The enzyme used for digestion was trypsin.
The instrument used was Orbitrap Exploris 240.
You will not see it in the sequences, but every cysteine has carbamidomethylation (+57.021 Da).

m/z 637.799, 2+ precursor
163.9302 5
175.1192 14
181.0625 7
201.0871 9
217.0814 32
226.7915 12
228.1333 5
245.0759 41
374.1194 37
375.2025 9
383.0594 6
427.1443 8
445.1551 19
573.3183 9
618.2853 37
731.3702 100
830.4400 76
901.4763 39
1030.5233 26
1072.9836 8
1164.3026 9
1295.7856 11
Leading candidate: DEEAVLNEAER (confidence 99%)
Calculated monoisotopic mass: 1273.5786 Da | Intensity explained: 87% | Cleavages seen: 7 of 10 | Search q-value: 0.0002 | Observed mass: 1273.583 Da
Interpreted peaks:
y6 731.37
y7 830.44
b2 245.08
y8 901.48
b3 374.12
y5 618.29
a2 217.08
y9 1030.52
b4 445.16
y1 175.12
internal EA 201.09
y3 375.20
b4-H2O 427.14
internal LN 228.13